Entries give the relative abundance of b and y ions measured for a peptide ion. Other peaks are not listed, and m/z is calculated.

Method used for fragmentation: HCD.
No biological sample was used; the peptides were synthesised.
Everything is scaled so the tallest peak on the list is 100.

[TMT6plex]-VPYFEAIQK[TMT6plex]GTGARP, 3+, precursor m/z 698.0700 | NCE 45
116.071: 11 "y1"; 272.172: 6 "y2"; 329.239: 100 "b1"; 343.209: 2 "y3"; 400.230: 9 "y4"; 426.291: 4 "b2"; 458.282: 3 "y7++"; 501.278: 3 "y5"
522.312: 4 "y8++"; 558.299: 17 "y6"; 578.854: 3 "y9++"; 589.355: 24 "b3"; 614.372: 7 "y10++"; 678.893: 3 "y11++"; 736.423: 12 "b4"; 752.428: 8 "y12++"
833.959: 9 "y13++"; 865.466: 12 "b5"; 882.486: 14 "y14++"; 915.557: 5 "y7"; 936.503: 6 "b6"; 1043.616: 7 "y8"; 1049.587: 2 "b7"; 1156.700: 5 "y9"
1227.737: 7 "y10"; 1356.780: 5 "y11"; 1503.848: 4 "y12"; 1666.911: 2 "y13"; 1763.964: 1 "y14"

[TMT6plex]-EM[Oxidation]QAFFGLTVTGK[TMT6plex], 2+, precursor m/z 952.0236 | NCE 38
359.213: 88 "b1"; 376.276: 69 "y1"; 433.297: 92 "y2"; 506.248: 11 "b2"; 534.345: 100 "y3"; 633.413: 43 "y4"; 634.307: 18 "b3"; 705.344: 22 "b4"
734.461: 61 "y5"; 847.545: 20 "y6"; 852.412: 19 "b5"; 904.567: 63 "y7"; 999.481: 10 "b6"; 1051.635: 45 "y8"; 1056.502: 10 "b7"; 1169.586: 7 "b8"
1198.703: 24 "y9"; 1269.740: 13 "y10"; 1397.799: 7 "y11"

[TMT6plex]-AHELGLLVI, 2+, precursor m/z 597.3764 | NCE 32
132.102: 2 "y1"; 231.170: 9 "y2"; 340.700: 6 "b4++"; 369.211: 78 "b5++"; 425.753: 100 "b6++"; 438.266: 2 "b2"; 482.295: 34 "b7++"; 531.829: 3 "b8++"
567.309: 4 "b3"; 680.393: 4 "b4"; 737.414: 15 "b5"; 850.498: 21 "b6"; 963.582: 11 "b7"; 1062.651: 1 "b8"

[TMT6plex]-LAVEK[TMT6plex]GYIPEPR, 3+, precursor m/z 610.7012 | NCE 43
175.119: 38 "y1"; 272.172: 100 "y2"; 343.254: 18 "b1"; 414.291: 18 "b2"; 498.267: 9 "y4"; 500.334: 4 "b5++"; 513.360: 8 "b3"; 528.845: 16 "b6++"
610.376: 20 "b7++"; 642.402: 7 "b4"; 666.918: 6 "b8++"; 715.445: 1 "b9++"; 744.425: 2 "y11++"; 779.966: 1 "b10++"; 831.436: 3 "y7"

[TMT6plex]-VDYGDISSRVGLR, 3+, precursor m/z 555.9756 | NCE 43
175.119: 37 "y1"; 288.203: 2 "y2"; 300.701: 1 "y5++"; 329.239: 10 "b1"; 344.217: 3 "y6++"; 345.224: 9 "y3"; 387.733: 4 "y7++"; 444.266: 100 "b2"
501.788: 1 "y9++"; 530.299: 2 "y10++"; 607.329: 8 "b3"; 611.831: 23 "y11++"; 664.350: 11 "b4"; 669.344: 5 "y12++"; 689.862: 2 "b11++"; 746.404: 2 "b12++"
774.458: 1 "y7"; 779.377: 43 "b5"; 892.461: 2 "b6"

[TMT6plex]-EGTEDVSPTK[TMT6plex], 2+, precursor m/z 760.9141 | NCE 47
359.213: 36 "b1"; 376.276: 45 "y1"; 416.234: 19 "b2"; 477.323: 10 "y2"; 517.282: 14 "b3"; 574.376: 42 "y3"; 646.325: 16 "b4"; 661.408: 21 "y4"
760.477: 5 "y5"; 761.352: 100 "b5"; 860.420: 9 "b6"; 875.504: 2 "y6"; 947.452: 7 "b7"